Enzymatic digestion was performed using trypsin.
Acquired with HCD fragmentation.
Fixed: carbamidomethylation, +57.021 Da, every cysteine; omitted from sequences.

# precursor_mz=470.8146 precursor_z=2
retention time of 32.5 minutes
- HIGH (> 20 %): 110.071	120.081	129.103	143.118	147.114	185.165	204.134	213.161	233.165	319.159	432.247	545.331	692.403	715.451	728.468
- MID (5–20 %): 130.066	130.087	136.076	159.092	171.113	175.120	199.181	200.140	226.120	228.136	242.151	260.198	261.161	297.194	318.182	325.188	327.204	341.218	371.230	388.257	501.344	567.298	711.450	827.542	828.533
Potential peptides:
1) LVNLIQIK - confident, 99%
PTMs: none; Chemical formula: C44H81N11O11; Precursor mass error: +3.1 ppm; Intensity explained: 36%; Backbone bonds with an ion: 7 of 7; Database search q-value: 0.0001; Neutral mass: 939.615 Da
Identified fragments:
ion	m/z
y1-H2O	129.103
y1-NH3	130.087
y1	147.114
a2	185.165
b2	213.161
y2	260.198
b3	327.204
internal NLI	341.218
y3-NH3	371.230
y3	388.257
y4	501.344
y6	728.468
y7	827.542